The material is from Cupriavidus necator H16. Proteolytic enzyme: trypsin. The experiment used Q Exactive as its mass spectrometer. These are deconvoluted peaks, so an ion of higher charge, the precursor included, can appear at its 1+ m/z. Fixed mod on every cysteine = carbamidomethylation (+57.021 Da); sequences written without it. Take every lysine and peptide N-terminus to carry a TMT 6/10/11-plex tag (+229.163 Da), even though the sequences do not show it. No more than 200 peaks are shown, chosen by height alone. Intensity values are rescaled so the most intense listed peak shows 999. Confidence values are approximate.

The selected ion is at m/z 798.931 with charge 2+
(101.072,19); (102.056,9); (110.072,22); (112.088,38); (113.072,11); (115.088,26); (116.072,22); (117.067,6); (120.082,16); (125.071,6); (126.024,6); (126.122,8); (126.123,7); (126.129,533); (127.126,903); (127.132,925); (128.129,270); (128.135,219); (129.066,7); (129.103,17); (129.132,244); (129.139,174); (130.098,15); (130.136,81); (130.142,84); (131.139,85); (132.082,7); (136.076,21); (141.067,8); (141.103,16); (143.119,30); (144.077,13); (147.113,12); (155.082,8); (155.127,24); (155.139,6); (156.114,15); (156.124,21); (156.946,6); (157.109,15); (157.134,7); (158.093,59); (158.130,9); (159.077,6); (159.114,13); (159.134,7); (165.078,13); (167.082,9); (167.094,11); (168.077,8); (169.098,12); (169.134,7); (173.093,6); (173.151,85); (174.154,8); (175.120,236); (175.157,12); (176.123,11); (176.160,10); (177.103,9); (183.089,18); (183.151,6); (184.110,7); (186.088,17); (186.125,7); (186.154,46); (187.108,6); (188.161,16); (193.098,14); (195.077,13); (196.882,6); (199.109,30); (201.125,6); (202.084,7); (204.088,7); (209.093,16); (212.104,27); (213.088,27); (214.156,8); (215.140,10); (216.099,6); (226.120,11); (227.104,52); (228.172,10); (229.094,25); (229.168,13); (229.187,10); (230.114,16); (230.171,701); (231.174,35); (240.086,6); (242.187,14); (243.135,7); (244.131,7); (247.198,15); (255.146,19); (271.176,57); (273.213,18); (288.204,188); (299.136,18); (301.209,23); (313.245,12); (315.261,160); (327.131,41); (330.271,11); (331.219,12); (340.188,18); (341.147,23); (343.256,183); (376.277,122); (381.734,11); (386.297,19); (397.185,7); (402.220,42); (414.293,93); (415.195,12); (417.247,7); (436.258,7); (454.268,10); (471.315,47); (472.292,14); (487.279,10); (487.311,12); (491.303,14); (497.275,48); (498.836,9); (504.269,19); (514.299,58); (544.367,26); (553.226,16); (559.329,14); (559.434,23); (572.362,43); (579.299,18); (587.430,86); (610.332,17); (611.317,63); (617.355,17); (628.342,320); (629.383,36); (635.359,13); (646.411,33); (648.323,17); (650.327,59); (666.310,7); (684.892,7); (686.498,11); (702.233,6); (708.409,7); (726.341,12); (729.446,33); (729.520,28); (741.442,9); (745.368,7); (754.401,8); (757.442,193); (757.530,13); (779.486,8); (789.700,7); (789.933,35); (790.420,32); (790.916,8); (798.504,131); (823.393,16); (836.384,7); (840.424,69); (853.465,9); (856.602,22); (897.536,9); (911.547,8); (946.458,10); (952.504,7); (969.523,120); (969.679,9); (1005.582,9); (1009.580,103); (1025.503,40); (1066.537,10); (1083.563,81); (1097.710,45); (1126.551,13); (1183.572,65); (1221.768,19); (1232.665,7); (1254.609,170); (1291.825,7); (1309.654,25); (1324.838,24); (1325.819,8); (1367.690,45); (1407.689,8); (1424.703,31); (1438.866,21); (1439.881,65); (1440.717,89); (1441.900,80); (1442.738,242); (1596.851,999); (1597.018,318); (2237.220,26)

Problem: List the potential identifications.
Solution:
#1 IAGTGQPDNPELR, confident, 99%

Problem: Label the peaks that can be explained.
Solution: 101.072 = imm(Q), 102.056 = imm(E), 112.088 = imm(R-NH3), 126.122 = reporter ion, 126.123 = reporter ion, 126.129 = reporter ion, 127.126 = reporter ion, 127.132 = reporter ion, 128.129 = reporter ion, 128.135 = reporter ion, 129.132 = reporter ion, 129.139 = reporter ion, 130.136 = reporter ion, 130.142 = reporter ion, 131.139 = reporter ion, 157.109 = y1-H2O, 158.093 = y1-NH3, 175.120 = y1, 176.123 = y1 iso1, 212.104 = internal AGT-H2O, 216.099 = internal GTG, 230.114 = internal AGT, 230.171 = tag ion, 231.174 = tag ion iso1, 271.176 = y2-NH3, 288.204 = y2, 315.261 = a1, 327.131 = internal PDN, 340.188 = internal PEL, 341.147 = internal QPD, 343.256 = b1, 386.297 = a2, 414.293 = b2, 417.247 = y3, 471.315 = b3, 497.275 = y4-NH3, 514.299 = y4, 544.367 = a4, 553.226 = internal PDNPE, 572.362 = b4, 610.332 = y5-H2O, 611.317 = y5-NH3, 628.342 = y5, 629.383 = b5, 666.310 = internal PDNPEL, 726.341 = y6-NH3, 729.446 = a6, 757.442 = b6, 789.933 = prec-H2O^2+, 790.420 = prec-NH3^2+, 790.916 = prec-NH3^2+ iso1, 823.393 = y7-NH3, 840.424 = y7, 952.504 = b8-NH3, 969.523 = b8, 1025.503 = y9, 1066.537 = b9-NH3, 1083.563 = b9, 1126.551 = y10, 1183.572 = y11, 1254.609 = y12, 1309.654 = b11, 1596.851 = prec

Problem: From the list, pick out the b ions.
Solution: b1, b2, b3, b4, b5, b6, b8, b9 and b11.

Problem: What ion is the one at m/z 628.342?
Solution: The ion at m/z 628.342 is y5, corresponding to the last 5 residues (NPELR), charge 1+.

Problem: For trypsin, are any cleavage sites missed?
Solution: No.

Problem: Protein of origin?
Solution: peptidylprolyl isomerase (H16_A1514, Q0KBH5), residues 43 to 55.